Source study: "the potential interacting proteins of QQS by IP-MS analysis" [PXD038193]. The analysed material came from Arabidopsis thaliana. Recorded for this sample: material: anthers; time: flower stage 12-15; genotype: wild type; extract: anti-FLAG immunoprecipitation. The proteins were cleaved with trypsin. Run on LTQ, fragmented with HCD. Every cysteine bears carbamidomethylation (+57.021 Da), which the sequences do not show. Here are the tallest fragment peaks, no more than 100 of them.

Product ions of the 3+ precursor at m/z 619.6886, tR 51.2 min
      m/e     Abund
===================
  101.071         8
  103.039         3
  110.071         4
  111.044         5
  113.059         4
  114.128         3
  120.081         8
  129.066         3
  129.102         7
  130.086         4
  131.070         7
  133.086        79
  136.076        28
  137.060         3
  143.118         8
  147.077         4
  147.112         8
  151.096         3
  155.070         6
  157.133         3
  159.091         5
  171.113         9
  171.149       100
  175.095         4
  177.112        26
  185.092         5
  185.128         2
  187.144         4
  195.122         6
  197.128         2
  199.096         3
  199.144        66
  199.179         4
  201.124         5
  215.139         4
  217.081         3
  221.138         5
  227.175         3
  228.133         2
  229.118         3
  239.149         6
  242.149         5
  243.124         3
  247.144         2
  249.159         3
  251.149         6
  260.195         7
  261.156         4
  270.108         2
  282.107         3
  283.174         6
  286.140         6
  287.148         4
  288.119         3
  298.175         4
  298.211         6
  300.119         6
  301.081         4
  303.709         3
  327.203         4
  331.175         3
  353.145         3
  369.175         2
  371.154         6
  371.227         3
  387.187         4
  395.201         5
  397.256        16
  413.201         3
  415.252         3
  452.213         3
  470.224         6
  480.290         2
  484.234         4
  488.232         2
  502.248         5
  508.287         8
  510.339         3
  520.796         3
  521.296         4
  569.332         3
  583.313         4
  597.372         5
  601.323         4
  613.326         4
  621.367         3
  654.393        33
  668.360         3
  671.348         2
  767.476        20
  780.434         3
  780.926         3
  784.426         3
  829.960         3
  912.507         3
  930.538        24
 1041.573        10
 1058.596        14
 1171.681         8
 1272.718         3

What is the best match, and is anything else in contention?
VVVADTTLQYLGSIHLK
Reliability: near certain, 99%

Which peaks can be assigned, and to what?
m/z 101.07: immonium Q
m/z 110.07: immonium H
m/z 129.10: y1-H2O
m/z 130.09: y1-NH3
m/z 136.08: immonium Y
m/z 143.12: internal VA-CO
m/z 147.11: y1
m/z 171.11: internal VA
m/z 171.15: a2
m/z 187.14: internal TL-CO
m/z 197.13: internal TL-H2O
m/z 199.14: b2
m/z 201.12: internal SI
m/z 215.14: internal TL
m/z 217.08: internal DT
m/z 242.15: internal LQ
m/z 251.15: internal IH
m/z 260.20: y2
m/z 270.11: internal ADT-H2O
m/z 286.14: internal VAD
m/z 288.12: internal ADT
m/z 298.21: b3
m/z 371.23: internal LGSI
m/z 387.19: internal VADT
m/z 395.20: internal GSIH
m/z 397.26: y3
m/z 510.34: y4
m/z 520.80: y9-H2O++
m/z 597.37: y5
m/z 654.39: y6
m/z 668.36: b7-H2O
m/z 767.48: y7
m/z 829.96: y15++
m/z 930.54: y8
m/z 1041.57: y9-NH3
m/z 1058.60: y9
m/z 1171.68: y10
m/z 1272.72: y11